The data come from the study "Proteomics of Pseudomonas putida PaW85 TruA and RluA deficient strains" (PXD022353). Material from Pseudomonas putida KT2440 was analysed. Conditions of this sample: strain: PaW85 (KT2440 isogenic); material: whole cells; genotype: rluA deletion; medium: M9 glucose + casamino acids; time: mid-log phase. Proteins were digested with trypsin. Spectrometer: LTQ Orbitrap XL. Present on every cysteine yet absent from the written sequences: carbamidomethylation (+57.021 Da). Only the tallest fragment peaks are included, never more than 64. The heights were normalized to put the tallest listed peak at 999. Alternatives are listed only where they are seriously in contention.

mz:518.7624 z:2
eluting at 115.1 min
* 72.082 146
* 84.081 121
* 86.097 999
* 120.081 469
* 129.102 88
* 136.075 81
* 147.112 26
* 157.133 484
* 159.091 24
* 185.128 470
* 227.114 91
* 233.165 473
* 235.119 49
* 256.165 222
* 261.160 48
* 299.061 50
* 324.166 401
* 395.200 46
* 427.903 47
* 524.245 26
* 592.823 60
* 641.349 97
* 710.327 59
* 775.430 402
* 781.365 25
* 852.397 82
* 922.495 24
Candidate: ALAAWEAPHA
Confidence: 0.99
Alternatives: nothing close
Mods: none | Molecular formula: C48H69N13O13 | Theoretical neutral mass: 1035.5138 Da | Precursor error: -3.4 ppm | Explained intensity: 58% | Backbone bonds with an ion: 7 of 9 | Source protein: UDP-N-acetylmuramoyl-L-alanyl-D-glutamate--2,6-diaminopimelate ligase (murE, Q88N81) | Protein positions: 487-496 | Protein's organism: Pseudomonas putida
Annotated peaks:
m/z 227.114: y2
m/z 324.166: y3
m/z 395.200: y4
m/z 524.245: y5
m/z 710.327: y6
m/z 781.365: y7
m/z 852.397: y8
m/z 185.128: b2
m/z 256.165: b3
m/z 157.133: a2
m/z 235.119: int. PH
m/z 86.097: immonium L/I
m/z 159.091: immonium W